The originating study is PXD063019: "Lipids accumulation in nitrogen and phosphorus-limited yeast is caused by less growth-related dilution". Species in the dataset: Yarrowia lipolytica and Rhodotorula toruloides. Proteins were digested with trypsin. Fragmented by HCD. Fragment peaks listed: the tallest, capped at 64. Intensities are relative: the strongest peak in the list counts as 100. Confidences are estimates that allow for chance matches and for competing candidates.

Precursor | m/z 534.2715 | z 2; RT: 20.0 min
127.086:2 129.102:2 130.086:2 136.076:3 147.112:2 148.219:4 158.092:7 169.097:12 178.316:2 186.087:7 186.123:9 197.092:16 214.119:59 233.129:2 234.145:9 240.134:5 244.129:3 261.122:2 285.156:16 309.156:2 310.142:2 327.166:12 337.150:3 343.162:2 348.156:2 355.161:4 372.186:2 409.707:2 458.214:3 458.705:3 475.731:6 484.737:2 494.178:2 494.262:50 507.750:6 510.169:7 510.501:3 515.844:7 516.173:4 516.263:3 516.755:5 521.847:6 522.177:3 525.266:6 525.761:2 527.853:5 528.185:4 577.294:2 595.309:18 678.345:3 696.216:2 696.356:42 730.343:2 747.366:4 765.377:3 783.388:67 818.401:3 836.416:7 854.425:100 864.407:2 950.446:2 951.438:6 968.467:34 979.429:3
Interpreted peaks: y1 +K at 147.112; y2 +S at 234.145; y4 +PY at 494.262; y5 +T at 595.309; y6 +T at 696.356; y7 +S at 783.388; y8 +A at 854.425; y9 +N at 968.467; y9++ at 484.737; b2 +VN at 214.119; b3 +A at 285.156; b4 +S at 372.186; y1-H2O at 129.102; y1-NH3 at 130.086; y5-H2O at 577.294; y6-H2O at 678.345; y7-H2O at 765.377; y8-H2O at 836.416; y9-NH3 at 951.438; y9-H2O++ at 475.731; b2-NH3 at 197.092; b4-NH3 at 355.161; a2 at 186.123; precursor-H2O++ at 525.266; precursor-NH3++ at 525.761; int NA-CO at 158.092; int NA at 186.087; int PY-CO at 233.129; int PY at 261.122; int PYS at 348.156; Y immonium at 136.076
Suggested sequence: VNASTTPYSK (0.99)
Chemical formula: C46H74N12O17
Calculated mass: 1066.5295 Da
Precursor error: -1.0 ppm
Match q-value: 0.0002
Protein: Ribosome biogenesis protein SLX9 (RHTO0S_08e02476g, A0A061B251)
Taxon: Rhodotorula toruloides
Neutral mass: 1066.528 Da
Stretches of unproven order: P7-Y8